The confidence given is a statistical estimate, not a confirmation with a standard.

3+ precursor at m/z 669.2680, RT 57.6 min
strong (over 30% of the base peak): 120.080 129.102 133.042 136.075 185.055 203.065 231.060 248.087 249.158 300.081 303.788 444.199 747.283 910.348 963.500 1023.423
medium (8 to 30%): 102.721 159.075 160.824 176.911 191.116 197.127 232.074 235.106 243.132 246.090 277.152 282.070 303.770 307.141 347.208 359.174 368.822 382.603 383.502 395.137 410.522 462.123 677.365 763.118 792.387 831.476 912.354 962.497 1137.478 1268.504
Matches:
  DDC(cam)AYLMNLYGMDHC(cam)K (99%)
Mods: carbamidomethylation on C3 and carbamidomethylation on C15
Share of listed intensity explained: 45%
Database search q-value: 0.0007
Protein match: Uncharacterized protein LOC116297886 (LOC116297886, A0A6P8I2N1)
Protein positions: 102-117
Precursor neutral mass: 2004.782 Da
Stretches of unproven order: C3-A4, Y5-L6, G11-D13, C15-K16
Assigned peaks: 129.102 y1-H2O | 133.042 immonium C(cam) | 136.075 immonium Y | 203.065 a2 | 231.060 b2 | 307.141 y2 | 359.174 int. LMN | 395.137 int. C(cam)AY | 444.199 y3 | 462.123 b4 | 747.283 y6 | 910.348 y7 | 1023.423 y8 | 1137.478 y9 | 1268.504 y10

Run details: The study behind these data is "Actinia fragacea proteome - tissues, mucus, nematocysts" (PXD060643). The sample material stems from Actinia fragacea. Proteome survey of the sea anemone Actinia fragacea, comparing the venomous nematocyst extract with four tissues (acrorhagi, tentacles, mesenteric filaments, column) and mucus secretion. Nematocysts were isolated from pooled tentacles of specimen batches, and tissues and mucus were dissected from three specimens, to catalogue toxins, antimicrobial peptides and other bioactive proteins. Sample conditions: extract: SDT buffer protein extract, trypsin digest. The proteins were cleaved with trypsin. Acquisition details: instrument Q Exactive HF, fragmentation HCD.